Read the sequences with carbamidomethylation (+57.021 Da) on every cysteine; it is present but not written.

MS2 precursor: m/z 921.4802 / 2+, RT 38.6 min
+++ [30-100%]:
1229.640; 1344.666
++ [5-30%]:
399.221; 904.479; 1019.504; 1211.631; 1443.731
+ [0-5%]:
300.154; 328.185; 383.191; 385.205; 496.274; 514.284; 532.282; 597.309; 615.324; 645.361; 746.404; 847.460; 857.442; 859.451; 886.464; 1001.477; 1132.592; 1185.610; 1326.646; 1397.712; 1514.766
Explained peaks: 300.154 int DIA; 328.185 b3; 383.191 int AVDP; 399.221 b4; 532.282 y5; 615.324 y12 2+; 645.361 y6; 746.404 y7; 847.460 y8; 886.464 y9-H2O; 904.479 y9; 1019.504 y10; 1132.592 y11; 1211.631 y12-H2O; 1229.640 y12; 1326.646 y13-H2O; 1344.666 y13; 1443.731 y14; 1514.766 y15
Rank 1: VDIAVDPLDGTTLTAQGR 99%
PTMs: none | Error: -3.9 ppm | Explained intensity: 93% | Bond coverage: 11 of 17 | Source protein: Fructose-bisphosphatase (PPAR00522_LOCUS13262, A0A7S0V5S2) | Residues: 55-72 | Residues the ladder does not order: V1-I3, T14-R18

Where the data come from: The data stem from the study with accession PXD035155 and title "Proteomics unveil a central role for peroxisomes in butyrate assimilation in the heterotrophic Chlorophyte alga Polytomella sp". The sample comes from Polytomella sp. SAG 198.80. Recorded for this sample: strain: SAG 198.80; material: cells; medium: HAP medium with acetate (1 gC/L); time: exponential growth phase. The enzyme used for digestion was trypsin. Run on Q Exactive HF.